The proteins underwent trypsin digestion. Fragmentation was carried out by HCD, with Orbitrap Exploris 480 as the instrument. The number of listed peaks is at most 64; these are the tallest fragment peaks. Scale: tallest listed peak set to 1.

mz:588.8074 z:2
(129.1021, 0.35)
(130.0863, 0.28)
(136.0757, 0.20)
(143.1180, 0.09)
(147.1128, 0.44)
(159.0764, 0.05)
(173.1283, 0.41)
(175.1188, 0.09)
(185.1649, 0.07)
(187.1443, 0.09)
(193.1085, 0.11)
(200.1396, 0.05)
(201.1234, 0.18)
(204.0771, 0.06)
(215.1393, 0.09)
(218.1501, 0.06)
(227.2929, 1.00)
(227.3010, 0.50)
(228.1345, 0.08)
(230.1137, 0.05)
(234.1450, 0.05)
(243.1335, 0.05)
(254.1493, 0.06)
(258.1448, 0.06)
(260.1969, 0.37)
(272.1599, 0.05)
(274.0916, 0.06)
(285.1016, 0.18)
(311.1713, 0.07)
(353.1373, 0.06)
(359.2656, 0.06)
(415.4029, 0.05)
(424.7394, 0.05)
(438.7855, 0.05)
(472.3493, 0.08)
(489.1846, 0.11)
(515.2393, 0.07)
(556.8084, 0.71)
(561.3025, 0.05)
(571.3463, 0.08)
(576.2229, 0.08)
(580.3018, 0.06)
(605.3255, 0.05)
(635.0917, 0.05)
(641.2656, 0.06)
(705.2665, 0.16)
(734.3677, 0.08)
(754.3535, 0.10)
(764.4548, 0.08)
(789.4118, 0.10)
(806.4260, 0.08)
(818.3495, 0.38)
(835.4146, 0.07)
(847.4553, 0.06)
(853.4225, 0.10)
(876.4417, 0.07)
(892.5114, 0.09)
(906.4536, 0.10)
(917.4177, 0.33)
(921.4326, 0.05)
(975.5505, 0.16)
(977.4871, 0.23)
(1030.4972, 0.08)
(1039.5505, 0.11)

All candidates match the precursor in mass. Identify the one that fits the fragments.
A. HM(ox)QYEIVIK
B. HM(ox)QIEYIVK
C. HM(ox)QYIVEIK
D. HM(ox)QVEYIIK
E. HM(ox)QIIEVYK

A

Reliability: 99%
Ion assignments: {"556.8084": "precursor-64^2", "147.1128": "y1", "818.3495": "b6", "260.1969": "y2", "129.1021": "y1-18", "917.4177": "b7", "130.0863": "y1-17", "136.0757": "immonium Y", "285.1016": "b2", "705.2665": "b5", "975.5505": "y8-64", "1039.5505": "y8", "754.3535": "b6-64", "853.4225": "b7-64", "892.5114": "y7", "472.3493": "y4", "764.4548": "y6", "1030.4972": "b8", "576.2229": "b4", "353.1373": "b5^2", "641.2656": "b5-64", "359.2656": "y3"}